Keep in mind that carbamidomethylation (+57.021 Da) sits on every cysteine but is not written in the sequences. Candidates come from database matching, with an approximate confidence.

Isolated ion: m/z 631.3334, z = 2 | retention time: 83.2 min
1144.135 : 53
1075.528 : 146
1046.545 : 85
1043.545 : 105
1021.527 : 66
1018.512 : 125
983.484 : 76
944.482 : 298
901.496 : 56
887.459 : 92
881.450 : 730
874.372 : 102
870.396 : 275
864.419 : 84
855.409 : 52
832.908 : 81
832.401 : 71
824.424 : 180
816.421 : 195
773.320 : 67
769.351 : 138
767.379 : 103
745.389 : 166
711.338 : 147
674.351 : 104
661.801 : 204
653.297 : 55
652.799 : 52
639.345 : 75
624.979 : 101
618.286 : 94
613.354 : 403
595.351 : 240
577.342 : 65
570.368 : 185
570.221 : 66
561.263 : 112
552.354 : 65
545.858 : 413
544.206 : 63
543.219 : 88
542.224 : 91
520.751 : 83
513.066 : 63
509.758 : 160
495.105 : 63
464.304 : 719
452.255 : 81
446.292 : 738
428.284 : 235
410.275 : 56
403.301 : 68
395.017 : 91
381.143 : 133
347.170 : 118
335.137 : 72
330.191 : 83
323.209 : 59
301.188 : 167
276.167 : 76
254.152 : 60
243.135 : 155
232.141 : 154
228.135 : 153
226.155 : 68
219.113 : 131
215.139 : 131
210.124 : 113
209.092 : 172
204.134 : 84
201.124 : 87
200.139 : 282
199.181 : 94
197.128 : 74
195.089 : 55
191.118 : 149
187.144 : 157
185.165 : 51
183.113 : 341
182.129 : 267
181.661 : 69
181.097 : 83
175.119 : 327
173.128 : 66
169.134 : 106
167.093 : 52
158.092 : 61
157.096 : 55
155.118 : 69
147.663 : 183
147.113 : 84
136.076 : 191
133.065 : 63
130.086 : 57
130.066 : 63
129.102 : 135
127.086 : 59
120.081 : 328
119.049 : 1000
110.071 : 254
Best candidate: FAVGAAALVDDGR, probability 99%
PTMs: none; Formula: C55H88N16O18; Theoretical neutral mass: 1260.6463 Da; Error: +4.7 ppm; Bonds covered: 10 of 12; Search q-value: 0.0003; From protein: Cytidine deaminase (cdd, P9WPH3); Residues the ladder does not order: F1-A2, V9-D10
Peaks accounted for:
120.08: imm F
158.09: y1-NH3+
175.12: y1+
191.12: a2+
219.11: b2+
232.14: y2+
347.17: y3+
561.26: y5+
674.35: y6+
745.39: y7+
816.42: y8+
887.46: y9+
944.48: y10+
1043.55: y11+
Looks chimeric with: QVLEVSCGHGGGASYLTR [z=3] - b2+ 228.14, y2+ 276.17, y5+ 639.35, y8+ 824.42, y9+ 881.45, y10+ 1018.51, y11+ 1075.53

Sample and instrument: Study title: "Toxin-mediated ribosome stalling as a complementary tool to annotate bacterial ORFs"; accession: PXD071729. Taxonomy: Mycobacterium tuberculosis H37Rv. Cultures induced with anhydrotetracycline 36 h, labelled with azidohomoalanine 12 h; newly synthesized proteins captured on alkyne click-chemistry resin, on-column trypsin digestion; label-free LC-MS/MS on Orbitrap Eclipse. The digest was prepared with trypsin. Acquired on Orbitrap Eclipse.